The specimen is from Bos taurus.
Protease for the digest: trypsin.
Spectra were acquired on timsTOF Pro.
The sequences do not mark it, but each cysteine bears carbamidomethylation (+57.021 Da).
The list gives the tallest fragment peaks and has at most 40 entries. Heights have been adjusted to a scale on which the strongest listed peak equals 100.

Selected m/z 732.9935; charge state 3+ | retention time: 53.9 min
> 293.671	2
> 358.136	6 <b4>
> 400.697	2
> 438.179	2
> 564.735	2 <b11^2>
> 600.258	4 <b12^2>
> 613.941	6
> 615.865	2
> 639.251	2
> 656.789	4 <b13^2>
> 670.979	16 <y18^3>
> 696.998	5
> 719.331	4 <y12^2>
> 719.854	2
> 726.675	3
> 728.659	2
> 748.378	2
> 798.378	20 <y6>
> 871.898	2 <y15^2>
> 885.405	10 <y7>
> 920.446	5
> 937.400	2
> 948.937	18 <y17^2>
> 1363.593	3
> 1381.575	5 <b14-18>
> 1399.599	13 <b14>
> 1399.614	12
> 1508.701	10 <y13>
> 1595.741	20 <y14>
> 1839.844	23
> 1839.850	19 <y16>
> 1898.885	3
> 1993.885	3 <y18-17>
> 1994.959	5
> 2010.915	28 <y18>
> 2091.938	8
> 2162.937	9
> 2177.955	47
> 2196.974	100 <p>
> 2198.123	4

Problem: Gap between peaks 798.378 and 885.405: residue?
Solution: The two peaks differ by 87.027; this matches serine (S), residue mass 87.032.

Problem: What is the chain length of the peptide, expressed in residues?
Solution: The peptide is 20 residues long.

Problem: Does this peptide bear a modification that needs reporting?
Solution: No modifications to list.

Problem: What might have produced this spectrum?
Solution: DANGPFSACHAALSPSEYFR (prob. 99%)